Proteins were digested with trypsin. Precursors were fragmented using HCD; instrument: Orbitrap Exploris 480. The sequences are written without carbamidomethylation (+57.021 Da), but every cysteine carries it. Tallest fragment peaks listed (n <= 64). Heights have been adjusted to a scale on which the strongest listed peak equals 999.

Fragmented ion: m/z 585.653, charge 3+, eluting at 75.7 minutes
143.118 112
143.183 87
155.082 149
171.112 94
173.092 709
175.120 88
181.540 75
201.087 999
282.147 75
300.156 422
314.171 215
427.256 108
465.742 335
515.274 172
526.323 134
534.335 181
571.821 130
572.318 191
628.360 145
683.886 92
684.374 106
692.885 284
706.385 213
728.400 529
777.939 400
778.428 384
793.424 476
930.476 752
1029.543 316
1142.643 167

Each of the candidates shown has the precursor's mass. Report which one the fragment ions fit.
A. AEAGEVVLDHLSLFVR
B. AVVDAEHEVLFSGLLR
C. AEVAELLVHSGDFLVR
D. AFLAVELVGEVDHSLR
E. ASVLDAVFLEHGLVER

Choice C, AEVAELLVHSGDFLVR. Matched fragment ions of the b and y series: 4 for A, 2 for B, 16 for C, 2 for D and 1 for E.

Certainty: 0.99
Labelled peaks: y1 at 175.120; y4 at 534.335; y6 at 706.385; y7 at 793.424; y8 at 930.476; y8++ at 465.742; y9 at 1029.543; y9++ at 515.274; y10 at 1142.643; y10++ at 571.821; y11++ at 628.360; y12++ at 692.885; y13++ at 728.400; y14++ at 777.939; b2 at 201.087; b3 at 300.156; y12-H2O++ at 683.886; y12-NH3++ at 684.374; b3-H2O at 282.147; a2 at 173.092; internal VA-CO at 143.118; internal VA at 171.112; internal AEL at 314.171; internal AELL at 427.256